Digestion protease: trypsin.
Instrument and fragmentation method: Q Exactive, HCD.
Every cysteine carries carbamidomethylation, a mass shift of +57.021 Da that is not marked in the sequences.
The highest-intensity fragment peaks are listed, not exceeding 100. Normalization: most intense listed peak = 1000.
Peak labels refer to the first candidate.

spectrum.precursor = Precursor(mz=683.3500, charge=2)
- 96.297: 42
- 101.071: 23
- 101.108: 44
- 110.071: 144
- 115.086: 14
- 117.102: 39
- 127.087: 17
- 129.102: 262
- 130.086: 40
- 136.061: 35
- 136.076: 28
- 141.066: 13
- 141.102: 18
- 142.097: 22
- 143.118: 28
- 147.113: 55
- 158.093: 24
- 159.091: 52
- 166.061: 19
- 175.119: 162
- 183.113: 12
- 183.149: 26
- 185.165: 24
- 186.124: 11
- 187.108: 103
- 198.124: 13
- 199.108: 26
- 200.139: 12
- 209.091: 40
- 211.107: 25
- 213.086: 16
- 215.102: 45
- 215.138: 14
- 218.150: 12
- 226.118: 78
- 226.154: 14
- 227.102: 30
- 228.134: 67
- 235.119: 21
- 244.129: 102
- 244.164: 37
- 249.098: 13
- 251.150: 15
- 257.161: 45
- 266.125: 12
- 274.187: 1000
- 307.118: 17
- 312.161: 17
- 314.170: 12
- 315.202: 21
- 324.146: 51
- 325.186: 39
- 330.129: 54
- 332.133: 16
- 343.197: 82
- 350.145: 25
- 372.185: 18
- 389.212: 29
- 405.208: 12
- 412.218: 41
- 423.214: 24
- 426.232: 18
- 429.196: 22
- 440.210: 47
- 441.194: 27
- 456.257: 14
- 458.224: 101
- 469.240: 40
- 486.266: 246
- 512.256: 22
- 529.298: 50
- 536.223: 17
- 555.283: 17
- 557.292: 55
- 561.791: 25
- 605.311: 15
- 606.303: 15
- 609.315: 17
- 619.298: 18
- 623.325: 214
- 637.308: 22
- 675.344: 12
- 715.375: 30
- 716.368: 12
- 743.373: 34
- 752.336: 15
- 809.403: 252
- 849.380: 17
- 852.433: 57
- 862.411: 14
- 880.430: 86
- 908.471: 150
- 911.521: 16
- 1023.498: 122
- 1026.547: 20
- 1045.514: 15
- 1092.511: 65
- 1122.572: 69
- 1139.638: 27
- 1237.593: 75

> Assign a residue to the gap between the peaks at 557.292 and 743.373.
Spacing 186.081 -> tryptophan (W), residue mass 186.079.

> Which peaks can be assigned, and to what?
| m/z | ion |
|---|---|
| 101.108 | a1 |
| 110.071 | immonium H |
| 158.093 | y1-NH3 |
| 159.091 | immonium W |
| 175.119 | y1 |
| 187.108 | internal-DV-CO |
| 213.086 | internal-PD |
| 215.102 | internal-DV |
| 226.118 | b2-H2O |
| 227.102 | b2-NH3 |
| 235.119 | internal-HP |
| 244.129 | b2 |
| 257.161 | y2-NH3 |
| 274.187 | y2 |
| 314.170 | internal-VDV |
| 315.202 | a3 |
| 324.146 | internal-WH |
| 325.186 | b3-H2O |
| 330.129 | internal-DVD |
| 343.197 | b3 |
| 350.145 | internal-HPD |
| 372.185 | b6++ |
| 389.212 | y3 |
| 405.208 | y6++ |
| 423.214 | internal-VWH |
| 429.196 | internal-DVDV |
| 440.210 | b4-H2O |
| 441.194 | b4-NH3 |
| 458.224 | b4 |
| 469.240 | y4-NH3 |
| 486.266 | y4 |
| 512.256 | y8++ |
| 529.298 | a5 |
| 536.223 | internal-WHPD |
| 557.292 | b5 |
| 561.791 | y9++ |
| 605.311 | y5-H2O |
| 606.303 | y5-NH3 |
| 619.298 | y10++ |
| 623.325 | y5 |
| 715.375 | a6 |
| 743.373 | b6 |
| 809.403 | y6 |
| 852.433 | a7 |
| 862.411 | b7-H2O |
| 880.430 | b7 |
| 908.471 | y7 |
| 1023.498 | y8 |
| 1092.511 | b9 |
| 1122.572 | y9 |
| 1237.593 | y10 |

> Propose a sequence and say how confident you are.
KDVDVWHPDVR (0.99)

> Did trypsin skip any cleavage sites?
Yes, 1; the enzyme did not cut after K1.

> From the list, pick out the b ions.
b2, b3, b4, b5, b6, b7 and b9.